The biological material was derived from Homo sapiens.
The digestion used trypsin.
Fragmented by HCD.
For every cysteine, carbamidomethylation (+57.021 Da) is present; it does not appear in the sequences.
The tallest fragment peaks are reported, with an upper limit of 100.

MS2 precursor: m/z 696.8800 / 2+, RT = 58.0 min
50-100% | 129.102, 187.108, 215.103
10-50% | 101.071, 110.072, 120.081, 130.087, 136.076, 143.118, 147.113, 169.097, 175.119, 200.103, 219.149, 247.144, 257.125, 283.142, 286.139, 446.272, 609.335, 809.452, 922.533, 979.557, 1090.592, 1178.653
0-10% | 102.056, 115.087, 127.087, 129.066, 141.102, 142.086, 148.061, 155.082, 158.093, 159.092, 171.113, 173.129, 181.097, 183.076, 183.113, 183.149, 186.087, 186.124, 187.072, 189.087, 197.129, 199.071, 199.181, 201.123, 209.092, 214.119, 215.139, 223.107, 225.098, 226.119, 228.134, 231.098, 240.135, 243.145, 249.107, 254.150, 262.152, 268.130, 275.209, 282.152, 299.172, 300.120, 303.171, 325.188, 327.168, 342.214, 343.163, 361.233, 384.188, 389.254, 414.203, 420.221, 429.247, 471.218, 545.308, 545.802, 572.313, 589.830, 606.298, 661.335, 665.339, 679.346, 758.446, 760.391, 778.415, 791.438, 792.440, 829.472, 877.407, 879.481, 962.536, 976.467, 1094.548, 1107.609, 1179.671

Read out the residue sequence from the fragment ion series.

A neutral mass of 1391.745 Da follows from the precursor at m/z 696.8800 with charge 2+.

Starting from water plus a proton (19.018), the y series reads from the C-terminus:
y1 147.113: +128.095 = K
y2 275.209: +128.096 = K
y3 389.254: +114.045 = N
y4 446.272: +57.018 = G
y5 609.335: +163.063 = Y
y7 809.452: +200.117 = tentatively L/I + S, or T + V, order unknown
y8 922.533: +113.081 = L/I
y9 979.557: +57.024 = G
y10 1107.609: +128.052 = Q
y11 1178.653: +71.044 = A
From the last y ion up to MH+: 214.10 = tentatively D + V, order unknown

b ions read from the N-terminal end; the starting point is a proton (1.007):
b2 215.103: +214.096 = tentatively D + V, order unknown
b3 286.139: +71.036 = A
b4 414.203: +128.064 = Q
b5 471.218: +57.015 = G

Together the steps give (214.096 Da)AQGL(200.117 Da)YGNKK, with each open stretch written as its mass. Each L may be isoleucine.

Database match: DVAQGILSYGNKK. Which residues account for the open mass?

Gap 214.096 -> DV (214.095)
Gap 200.117 -> LS (200.116)
Its calculated mass is 1391.741 Da, and the precursor gives 1391.745.

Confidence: very strong, 99%
Peak assignments:
Imm-Q	101.071
y1-H2O	129.102
y1-NH3	130.087
Imm-Y	136.076
int. VA-CO	143.118
y1	147.113
int. QG-CO	158.093
int. VA	171.113
int. LS-CO	173.129
int. LS-H2O	183.113
int. QG	186.087
a2	187.108
int. AQ	200.103
int. LS	201.123
b2	215.103
int. NK	243.145
int. AQG	257.125
b3-H2O	268.130
y2	275.209
b3	286.139
int. VAQ	299.172
y3	389.254
b4	414.203
y4-NH3	429.247
y4	446.272
b5	471.218
y10-H2O^2	545.308
y10-NH3^2	545.802
y11^2	589.830
y5	609.335
y6-NH3	679.346
y7-H2O	791.438
y7	809.452
y8	922.533
y9-NH3	962.536
y9	979.557
y10-NH3	1090.592
y10	1107.609
y11	1178.653